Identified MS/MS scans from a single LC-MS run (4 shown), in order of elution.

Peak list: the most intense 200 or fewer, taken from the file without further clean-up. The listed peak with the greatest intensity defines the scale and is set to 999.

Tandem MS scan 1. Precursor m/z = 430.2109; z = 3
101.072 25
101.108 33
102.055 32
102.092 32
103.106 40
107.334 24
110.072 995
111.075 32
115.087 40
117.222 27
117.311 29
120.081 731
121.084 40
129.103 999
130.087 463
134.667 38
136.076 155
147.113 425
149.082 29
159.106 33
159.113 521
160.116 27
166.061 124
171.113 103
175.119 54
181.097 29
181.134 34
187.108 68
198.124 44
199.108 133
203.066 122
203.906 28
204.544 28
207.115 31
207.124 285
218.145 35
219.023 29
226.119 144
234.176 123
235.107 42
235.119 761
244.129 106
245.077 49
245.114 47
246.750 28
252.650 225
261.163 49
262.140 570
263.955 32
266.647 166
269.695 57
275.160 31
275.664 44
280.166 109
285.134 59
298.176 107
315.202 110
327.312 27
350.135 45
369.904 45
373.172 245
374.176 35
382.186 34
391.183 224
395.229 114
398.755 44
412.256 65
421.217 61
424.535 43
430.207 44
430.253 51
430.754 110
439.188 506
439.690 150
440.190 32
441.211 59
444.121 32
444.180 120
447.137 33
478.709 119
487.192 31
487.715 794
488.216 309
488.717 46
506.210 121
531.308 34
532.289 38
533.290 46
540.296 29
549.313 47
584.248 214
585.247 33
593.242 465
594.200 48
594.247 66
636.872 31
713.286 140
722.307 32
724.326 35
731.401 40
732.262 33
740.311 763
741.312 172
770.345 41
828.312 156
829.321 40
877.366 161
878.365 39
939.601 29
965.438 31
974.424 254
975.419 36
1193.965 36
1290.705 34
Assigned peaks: 147.113 y1+ | 262.140 y2+ | 391.183 y3+ | 506.210 y4+ | 593.242 y5+ | 740.311 y6+ | 877.366 y7+ | 439.188 y7++ | 974.424 y8+ | 487.715 y8++ | 315.202 b3+ | 412.256 b4+ | 549.313 b5+ | 275.160 b5++ | 129.103 y1-H2O+ | 130.087 y1-NH3+ | 244.129 y2-H2O+ | 245.114 y2-NH3+ | 373.172 y3-H2O+ | 722.307 y6-H2O+ | 478.709 y8-H2O++ | 198.124 b2-H2O+ | 199.108 b2-NH3+ | 298.176 b3-NH3+ | 395.229 b4-NH3+ | 531.308 b5-H2O+ | 532.289 b5-NH3+ | 266.647 b5-NH3++ | 441.211 b8-NH3++ | 101.108 a1+ | 424.535 precursor-NH3+++ | 430.207 precursor+++ | 159.113 int(SV-CO) | 187.108 int(SV) | 203.066 int(SD) | 207.115 int(FS-CO) | 207.124 int(PH-CO) | 235.107 int(FS) | 235.119 int(PH) | 245.077 int(DE) | 285.134 int(HF) | 350.135 int(FSD) | 382.186 int(PHF) | 421.217 int(SVPH) | 447.137 int(SDED) | 487.192 int(HFSD) | 584.248 int(PHFSD) | 713.286 int(PHFSDE) | 102.055 imm. E | 110.072 imm. H | 120.081 imm. F | 111.075 imm. H 13C | 121.084 imm. F 13C | 160.116 int(SV-CO) 13C | 374.176 y3-H2O+ 13C | 439.690 y7++ 13C | 440.190 y7++ 13C2 | 488.216 y8++ 13C | 488.717 y8++ 13C2 | 585.247 int(PHFSD) 13C | 594.247 y5+ 13C | 741.312 y6+ 13C | 878.365 y7+ 13C | 975.419 y8+ 13C
Interpretation: KSVPHFSDEDK
Reliability: high, 99%
Alternative assignments: none

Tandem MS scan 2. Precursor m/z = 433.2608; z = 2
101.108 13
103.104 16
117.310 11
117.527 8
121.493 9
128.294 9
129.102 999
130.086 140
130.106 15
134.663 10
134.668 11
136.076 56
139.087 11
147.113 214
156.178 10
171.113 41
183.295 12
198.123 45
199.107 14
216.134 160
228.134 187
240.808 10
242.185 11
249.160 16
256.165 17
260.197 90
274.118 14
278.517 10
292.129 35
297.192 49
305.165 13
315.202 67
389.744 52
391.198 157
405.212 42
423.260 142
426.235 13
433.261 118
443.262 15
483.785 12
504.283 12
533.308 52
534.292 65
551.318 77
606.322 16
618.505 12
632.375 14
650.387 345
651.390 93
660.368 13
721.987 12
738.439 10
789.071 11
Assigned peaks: 147.113 y1+ | 260.197 y2+ | 423.260 y3+ | 551.318 y4+ | 650.387 y5+ | 389.744 y6++ | 216.134 b2+ | 315.202 b3+ | 443.262 b4+ | 606.322 b5+ | 129.102 y1-H2O+ | 130.086 y1-NH3+ | 242.185 y2-H2O+ | 533.308 y4-H2O+ | 534.292 y4-NH3+ | 198.123 b2-H2O+ | 199.107 b2-NH3+ | 297.192 b3-H2O+ | 426.235 b4-NH3+ | 433.261 precursor++ | 228.134 int(VQ) | 292.129 int(QY) | 391.198 int(VQY) | 405.212 int(QYL) | 504.283 int(VQYL) | 101.108 imm. K | 136.076 imm. Y | 130.106 y1-H2O+ 13C | 651.390 y5+ 13C
Interpretation: SKVQYLK
Reliability: high, 99%
Alternative assignments: none

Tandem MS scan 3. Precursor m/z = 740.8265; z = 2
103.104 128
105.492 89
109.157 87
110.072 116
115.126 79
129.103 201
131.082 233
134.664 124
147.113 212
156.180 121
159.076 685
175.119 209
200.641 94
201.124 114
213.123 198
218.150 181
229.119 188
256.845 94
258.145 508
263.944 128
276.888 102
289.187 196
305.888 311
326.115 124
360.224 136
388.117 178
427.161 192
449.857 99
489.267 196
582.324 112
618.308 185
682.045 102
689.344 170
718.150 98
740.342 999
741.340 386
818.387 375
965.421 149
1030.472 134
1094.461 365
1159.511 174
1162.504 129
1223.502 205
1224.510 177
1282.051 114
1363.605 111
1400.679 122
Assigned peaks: 147.113 y1+ | 218.150 y2+ | 289.187 y3+ | 360.224 y4+ | 489.267 y5+ | 618.308 y6+ | 689.344 y7+ | 818.387 y8+ | 965.421 y9+ | 1094.461 y10+ | 1223.502 y11+ | 159.076 b2+ | 258.145 b3+ | 129.103 y1-H2O+ | 201.124 y2-NH3+ | 1030.472 y10-CH4SO+ | 1159.511 y11-CH4SO+ | 131.082 a2+ | 229.119 int(VE) | 1224.510 y11+ 13C
Interpretation: SAVEEM[+15.9949]EAEEAAAK
Reliability: high, 99%
Alternative assignments: none

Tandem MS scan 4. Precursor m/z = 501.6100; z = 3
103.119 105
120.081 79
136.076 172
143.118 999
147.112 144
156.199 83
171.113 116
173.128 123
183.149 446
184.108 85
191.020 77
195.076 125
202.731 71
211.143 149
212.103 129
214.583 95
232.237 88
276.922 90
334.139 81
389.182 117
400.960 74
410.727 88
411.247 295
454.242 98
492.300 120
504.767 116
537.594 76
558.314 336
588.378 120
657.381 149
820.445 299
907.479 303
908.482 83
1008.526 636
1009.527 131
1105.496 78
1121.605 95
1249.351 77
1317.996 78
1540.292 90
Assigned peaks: 411.247 y3+ | 558.314 y4+ | 657.381 y5+ | 820.445 y6+ | 410.727 y6++ | 907.479 y7+ | 454.242 y7++ | 1008.526 y8+ | 504.767 y8++ | 1121.605 y9+ | 171.113 b2+ | 143.118 a2+ | 183.149 int(PL-CO) | 184.108 int(NP-CO) | 211.143 int(PL) | 212.103 int(NP) | 120.081 imm. F | 136.076 imm. Y | 908.482 y7+ 13C | 1009.527 y8+ 13C
Interpretation: GLNPLTSYVFHVR
Reliability: high, 99%
Alternative assignments: none

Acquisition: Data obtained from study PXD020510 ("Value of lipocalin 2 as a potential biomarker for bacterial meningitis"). Material from Homo sapiens was analysed. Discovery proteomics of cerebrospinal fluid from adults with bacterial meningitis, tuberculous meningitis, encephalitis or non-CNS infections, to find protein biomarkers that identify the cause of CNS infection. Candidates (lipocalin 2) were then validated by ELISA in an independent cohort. Conditions of this sample: material: cerebrospinal fluid. The proteins had been digested by trypsin. The mass spectrometer used for acquisition was Q Exactive HF.